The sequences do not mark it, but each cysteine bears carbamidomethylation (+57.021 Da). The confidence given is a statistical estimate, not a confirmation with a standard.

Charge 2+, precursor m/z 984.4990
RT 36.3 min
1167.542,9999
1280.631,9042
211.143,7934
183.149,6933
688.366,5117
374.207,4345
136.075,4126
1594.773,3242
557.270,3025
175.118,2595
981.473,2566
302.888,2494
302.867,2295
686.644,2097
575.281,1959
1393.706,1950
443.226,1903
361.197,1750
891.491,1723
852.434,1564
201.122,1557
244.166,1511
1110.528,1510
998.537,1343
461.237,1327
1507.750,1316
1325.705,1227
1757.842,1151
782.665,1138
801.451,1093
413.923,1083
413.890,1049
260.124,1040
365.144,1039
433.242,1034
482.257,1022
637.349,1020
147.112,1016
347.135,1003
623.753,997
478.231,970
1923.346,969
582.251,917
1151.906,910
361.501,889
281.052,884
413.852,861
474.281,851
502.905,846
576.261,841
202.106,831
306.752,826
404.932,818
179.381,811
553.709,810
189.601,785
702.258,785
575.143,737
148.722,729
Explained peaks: y1 175.118, y2 361.197, y3 474.281, y4 637.349, y6 852.434, y7 981.473, y8 1110.528, y9 1167.542, y10 1280.631, y11 1393.706, y12 1507.750, y13 1594.773, y14 1757.842, b2 211.143, b3 374.207, b4 461.237, b5 575.281, b6 688.366, b7 801.451, b4-18 443.226, b5-18 557.270, a2 183.149, a4 433.242, internal YSN-18 347.135, internal YSN 365.144, internal LYSN 478.231, imm(Y) 136.075
First choice: (+26)-ALYSNILGEENTYLWR
Match confidence: high
Close rivals: -
Calculated mass: 1966.9789 Da
Precursor error: +2.3 ppm
Intensity explained: 69%
Backbone bonds with an ion: 13 of 15
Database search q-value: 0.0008
From protein: Solute carrier family 25 member 3 (Slc25a3, Q8VEM8)
Protein positions: 141-156
Protein's organism: Mus musculus
Observed mass: 1966.983 Da
Order taken from the database: A1-L2, N11-T12

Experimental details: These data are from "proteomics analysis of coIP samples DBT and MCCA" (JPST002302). The biological material was derived from Mus musculus. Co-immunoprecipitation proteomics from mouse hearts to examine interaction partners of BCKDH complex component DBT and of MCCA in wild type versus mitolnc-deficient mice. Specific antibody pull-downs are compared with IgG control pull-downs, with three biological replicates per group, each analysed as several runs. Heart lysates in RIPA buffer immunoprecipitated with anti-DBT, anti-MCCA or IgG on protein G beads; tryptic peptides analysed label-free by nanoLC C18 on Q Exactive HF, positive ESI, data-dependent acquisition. The sample was digested using trypsin. The experiment used HCD for fragmentation.